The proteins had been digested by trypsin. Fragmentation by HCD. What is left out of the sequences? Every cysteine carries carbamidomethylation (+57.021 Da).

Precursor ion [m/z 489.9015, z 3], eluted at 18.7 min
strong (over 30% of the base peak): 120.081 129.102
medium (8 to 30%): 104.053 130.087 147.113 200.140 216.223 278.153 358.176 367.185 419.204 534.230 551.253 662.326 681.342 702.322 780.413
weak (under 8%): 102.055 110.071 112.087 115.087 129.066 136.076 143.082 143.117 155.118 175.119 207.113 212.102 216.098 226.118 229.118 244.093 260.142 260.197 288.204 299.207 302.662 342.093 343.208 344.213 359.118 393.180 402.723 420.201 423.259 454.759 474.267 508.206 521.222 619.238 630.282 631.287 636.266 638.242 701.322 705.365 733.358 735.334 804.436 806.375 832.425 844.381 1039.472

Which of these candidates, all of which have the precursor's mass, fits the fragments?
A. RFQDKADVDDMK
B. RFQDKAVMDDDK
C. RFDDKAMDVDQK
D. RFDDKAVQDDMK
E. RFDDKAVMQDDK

D
b and y ion matches: 4 for A, 1 for B, 8 for C, 13 for D and 10 for E.

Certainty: almost certain
Assignments:
104.053: M immonium
112.087: R-NH3 immonium
120.081: F immonium
129.102: y1-H2O
130.087: y1-NH3
147.113: y1
260.142: y2-H2O
278.153: y2
358.176: b6-H2O++
359.118: internal QDD
367.185: b6++
393.180: y3
419.204: b3
508.206: y4
534.230: b4
619.238: y5-NH3
636.266: y5
662.326: b5
705.365: a6
733.358: b6
735.334: y6
804.436: a7
806.375: y7
832.425: b7
Likely interfering peptide: AKVEEYLK (2+, m/z 490.28): b2 200.140, y2 260.197, b3 299.207, y3 423.259, y5 681.342, y6 780.413